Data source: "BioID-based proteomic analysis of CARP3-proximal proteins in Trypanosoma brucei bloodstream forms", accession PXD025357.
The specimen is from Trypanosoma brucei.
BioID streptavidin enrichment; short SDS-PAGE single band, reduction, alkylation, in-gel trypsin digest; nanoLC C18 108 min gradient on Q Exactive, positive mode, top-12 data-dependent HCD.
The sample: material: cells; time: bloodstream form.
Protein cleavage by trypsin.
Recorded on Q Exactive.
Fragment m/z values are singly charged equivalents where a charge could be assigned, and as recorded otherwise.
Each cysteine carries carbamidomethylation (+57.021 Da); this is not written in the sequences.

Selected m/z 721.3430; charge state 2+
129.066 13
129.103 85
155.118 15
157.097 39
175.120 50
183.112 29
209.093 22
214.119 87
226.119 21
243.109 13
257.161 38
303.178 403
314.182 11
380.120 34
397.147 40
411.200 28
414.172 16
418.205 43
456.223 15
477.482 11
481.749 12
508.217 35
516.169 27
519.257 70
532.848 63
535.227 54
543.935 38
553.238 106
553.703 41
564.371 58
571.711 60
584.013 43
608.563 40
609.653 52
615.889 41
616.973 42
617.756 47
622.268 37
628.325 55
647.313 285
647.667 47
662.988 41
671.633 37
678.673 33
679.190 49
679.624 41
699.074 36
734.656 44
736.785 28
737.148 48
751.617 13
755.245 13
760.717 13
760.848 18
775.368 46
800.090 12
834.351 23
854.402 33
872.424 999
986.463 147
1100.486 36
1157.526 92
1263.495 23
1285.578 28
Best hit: GVGAGNNPQGATDQR
Confidence in the match: 99%
Mods: none | Calculated monoisotopic mass: 1440.6706 Da | Bonds covered: 11 of 14 | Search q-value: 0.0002 | Stretches of unproven order: G1-V2, G5-N6, G10-A11
Labelled peaks:
- internal-GA, 129.066
- a2, 129.103
- b2, 157.097
- y1, 175.120
- b3, 214.119
- internal-PQ, 226.119
- internal-AGN, 243.109
- y2, 303.178
- y3, 418.205
- b6, 456.223
- y4, 519.257
- b7-NH3, 553.238
- y6, 647.313
- y7, 775.368
- y8-H2O, 854.402
- y8, 872.424
- y9, 986.463
- y11, 1157.526
- y13, 1285.578